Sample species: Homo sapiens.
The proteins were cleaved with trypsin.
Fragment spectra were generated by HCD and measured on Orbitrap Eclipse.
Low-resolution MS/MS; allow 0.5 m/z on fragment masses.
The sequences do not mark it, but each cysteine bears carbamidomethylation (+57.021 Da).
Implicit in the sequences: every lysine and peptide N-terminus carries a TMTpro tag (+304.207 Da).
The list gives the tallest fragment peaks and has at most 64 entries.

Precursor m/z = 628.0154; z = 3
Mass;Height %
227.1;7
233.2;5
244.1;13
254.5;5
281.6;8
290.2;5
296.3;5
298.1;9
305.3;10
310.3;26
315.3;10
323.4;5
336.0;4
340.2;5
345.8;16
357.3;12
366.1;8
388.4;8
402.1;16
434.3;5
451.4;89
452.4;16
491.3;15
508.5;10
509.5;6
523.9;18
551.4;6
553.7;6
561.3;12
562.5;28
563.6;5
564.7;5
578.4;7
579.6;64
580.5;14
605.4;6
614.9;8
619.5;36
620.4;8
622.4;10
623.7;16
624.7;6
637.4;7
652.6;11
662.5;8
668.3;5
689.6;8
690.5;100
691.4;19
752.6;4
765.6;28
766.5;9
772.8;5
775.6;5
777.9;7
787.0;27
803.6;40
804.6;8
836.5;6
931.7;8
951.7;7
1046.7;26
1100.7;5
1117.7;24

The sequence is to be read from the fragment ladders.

The 3+ precursor at m/z 628.0154 corresponds to a neutral mass of 1881.024 Da.

Reading from the C-terminal end, the y series starts at water plus a proton (19.018):
y1 451.4: +432.4 = K(+304.21)
y2 579.6: +128.2 = Q
y3 765.6: +186.0 = W
y4 836.5: +70.9 = A
y5 951.7: +115.2 = D
Intact peptide (MH+) less the final y ion: 930.3 = an unassigned stretch

b ladder, starting at 1.007 for a proton, read from the N-terminus:
b? 491.3: +490.3 = possibly W, or A + D, or E + G, or S + V, after taking off the terminal +304.21 (order not shown)
b? 619.5: +128.2 = Q
b? 690.5: +71.0 = A
b? 803.6: +113.1 = L/I
b? 931.7: +128.1 = Q
b? 1046.7: +115.0 = D
b? 1117.7: +71.0 = A
The gap from the last b ion to the whole peptide (MH+, less water) is 746.3, which corresponds to an unassigned stretch

Sequence with mass gaps: <490.3>QALQDAWQK. Read L as L or I.

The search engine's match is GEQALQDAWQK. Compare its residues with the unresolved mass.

490.3: [TMTpro]-GE, 490.271 by calculation
Total: 1881.024 Da calculated, 1881.024 Da from the precursor.

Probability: 99%
Labelled peaks: b3^2 310.3; y1 451.4; y1 isotope 452.4; b2 491.3; b7^2 523.9; y2-17 562.5; y2-17 isotope 563.6; y2 579.6; y2 isotope 580.5; b3 619.5; b3 isotope 620.4; p-18^3 622.4; y8-18^2 623.7; b9^2 652.6; a4 662.5; b4 690.5; b4 isotope 691.4; y3 765.6; y3 isotope 766.5; b5 803.6; b5 isotope 804.6; y4 836.5; b6 931.7; y5 951.7; b7 1046.7; b8-17 1100.7; b8 1117.7